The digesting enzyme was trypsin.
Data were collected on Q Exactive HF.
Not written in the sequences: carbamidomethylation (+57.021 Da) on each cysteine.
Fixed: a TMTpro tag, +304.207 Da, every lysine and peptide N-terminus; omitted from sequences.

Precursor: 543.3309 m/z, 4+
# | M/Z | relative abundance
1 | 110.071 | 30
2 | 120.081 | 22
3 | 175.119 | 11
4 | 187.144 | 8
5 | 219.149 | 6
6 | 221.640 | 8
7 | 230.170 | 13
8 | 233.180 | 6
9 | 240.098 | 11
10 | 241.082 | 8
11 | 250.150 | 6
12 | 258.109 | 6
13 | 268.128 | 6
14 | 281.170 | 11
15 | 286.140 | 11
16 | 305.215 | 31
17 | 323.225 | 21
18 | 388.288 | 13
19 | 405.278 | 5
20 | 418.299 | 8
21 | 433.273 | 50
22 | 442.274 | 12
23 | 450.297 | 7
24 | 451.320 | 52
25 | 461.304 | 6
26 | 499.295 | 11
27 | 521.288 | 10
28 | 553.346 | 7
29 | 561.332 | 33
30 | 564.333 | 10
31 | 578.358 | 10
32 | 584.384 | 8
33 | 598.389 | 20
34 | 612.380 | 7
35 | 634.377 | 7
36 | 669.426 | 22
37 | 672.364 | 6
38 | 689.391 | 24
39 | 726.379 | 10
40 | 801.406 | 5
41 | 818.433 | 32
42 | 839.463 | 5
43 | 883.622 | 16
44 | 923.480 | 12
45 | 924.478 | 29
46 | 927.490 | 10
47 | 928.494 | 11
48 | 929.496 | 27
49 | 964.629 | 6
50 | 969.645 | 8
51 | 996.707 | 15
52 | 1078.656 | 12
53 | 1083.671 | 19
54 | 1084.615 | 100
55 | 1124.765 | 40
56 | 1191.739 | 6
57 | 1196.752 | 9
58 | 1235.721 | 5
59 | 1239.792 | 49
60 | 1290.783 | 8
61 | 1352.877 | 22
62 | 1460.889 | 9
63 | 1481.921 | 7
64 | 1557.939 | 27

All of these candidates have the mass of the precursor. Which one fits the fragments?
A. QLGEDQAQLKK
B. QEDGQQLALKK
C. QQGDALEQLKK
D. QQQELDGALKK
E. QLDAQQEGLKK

D fits best.

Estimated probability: 99%
Annotated peaks: 286.140 -> internal LDG | 305.215 -> tag ion | 405.278 -> a1 | 433.273 -> b1 | 451.320 -> y1 | 561.332 -> b2 | 672.364 -> b3-NH3 | 689.391 -> b3 | 801.406 -> b4-NH3 | 818.433 -> b4 | 883.622 -> y2 | 996.707 -> y3 | 1124.765 -> y5 | 1239.792 -> y6 | 1352.877 -> y7 | 1481.921 -> y8